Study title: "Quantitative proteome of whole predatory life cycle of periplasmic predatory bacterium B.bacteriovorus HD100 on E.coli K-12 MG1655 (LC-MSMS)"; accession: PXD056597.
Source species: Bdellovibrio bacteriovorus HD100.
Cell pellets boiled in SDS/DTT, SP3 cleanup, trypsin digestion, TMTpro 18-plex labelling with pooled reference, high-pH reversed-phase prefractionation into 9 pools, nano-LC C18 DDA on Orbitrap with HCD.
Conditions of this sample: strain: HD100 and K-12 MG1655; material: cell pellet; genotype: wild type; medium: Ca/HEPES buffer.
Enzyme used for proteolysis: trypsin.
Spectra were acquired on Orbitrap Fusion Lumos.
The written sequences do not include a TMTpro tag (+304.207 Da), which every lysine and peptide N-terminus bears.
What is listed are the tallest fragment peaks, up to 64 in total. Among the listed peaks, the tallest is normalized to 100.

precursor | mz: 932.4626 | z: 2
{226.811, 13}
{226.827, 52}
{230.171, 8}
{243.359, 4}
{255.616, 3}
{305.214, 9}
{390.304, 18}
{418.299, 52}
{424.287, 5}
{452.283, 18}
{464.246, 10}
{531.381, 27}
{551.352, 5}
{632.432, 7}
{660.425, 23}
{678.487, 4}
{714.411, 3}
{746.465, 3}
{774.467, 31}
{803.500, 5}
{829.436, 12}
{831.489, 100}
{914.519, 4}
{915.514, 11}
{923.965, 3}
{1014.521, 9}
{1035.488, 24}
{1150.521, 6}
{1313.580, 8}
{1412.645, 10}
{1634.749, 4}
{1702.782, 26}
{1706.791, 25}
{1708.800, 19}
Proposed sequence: FVYDANWAESTTR (confident)
PTMs: only the fixed ones
Chemical formula: C78[13C]7H123N19[15N]2O26
Calculated mass: 1862.9124 Da
Precursor mass error: -0.9 ppm
Explained intensity: 21%
Bonds covered: 6 of 12
Organism: Bdellovibrio bacteriovorus
Order not shown by the fragments: A5-N6, W7-E9, S10-R13
Peak labels: 464.246: y4; 1035.488: y9; 1150.521: y10; 1313.580: y11; 1412.645: y12; 452.283: b1; 551.352: b2; 714.411: b3; 829.436: b4; 1014.521: b6; 424.287: a1; 305.214: tag ion